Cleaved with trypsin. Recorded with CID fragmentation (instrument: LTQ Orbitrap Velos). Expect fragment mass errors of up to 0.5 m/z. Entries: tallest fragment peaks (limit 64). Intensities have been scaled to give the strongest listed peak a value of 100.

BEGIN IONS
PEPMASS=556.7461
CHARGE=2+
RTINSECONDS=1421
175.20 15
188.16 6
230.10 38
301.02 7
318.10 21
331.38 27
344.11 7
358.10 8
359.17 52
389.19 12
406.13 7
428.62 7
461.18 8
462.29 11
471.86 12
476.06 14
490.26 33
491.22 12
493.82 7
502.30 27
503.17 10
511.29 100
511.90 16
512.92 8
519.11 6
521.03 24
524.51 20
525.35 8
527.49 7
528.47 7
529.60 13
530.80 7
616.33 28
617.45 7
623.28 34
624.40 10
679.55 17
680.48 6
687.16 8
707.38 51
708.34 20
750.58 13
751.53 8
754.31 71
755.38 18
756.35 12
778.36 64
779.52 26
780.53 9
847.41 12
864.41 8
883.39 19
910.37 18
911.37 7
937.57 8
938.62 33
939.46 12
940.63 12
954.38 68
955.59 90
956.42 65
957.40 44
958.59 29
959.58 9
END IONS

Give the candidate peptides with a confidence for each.
[+229.1629]-EMGC[+57.0215]AC[+57.0215]R
Certainty: 0.90

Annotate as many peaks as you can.
175.20 y1
331.38 a1
359.17 b1
389.19 y3-NH3
406.13 y3
462.29 a2
490.26 b2
491.22 b2 M+1
623.28 y5
624.40 y5 M+1
707.38 b4
708.34 b4 M+1
754.31 y6
755.38 y6 M+1
778.36 b5
779.52 b5 M+1
910.37 a6

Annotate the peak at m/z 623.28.
Peak m/z 623.28 -> y5: the last 5 residues (GCACR), charge 1+.

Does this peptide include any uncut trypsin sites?
Zero missed sites.

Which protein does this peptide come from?
threonine synthase (PCAL00307_LOCUS12747, A0A7S3ZXT9), residues 270 to 276.

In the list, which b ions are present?
b1, b2, b4 and b5.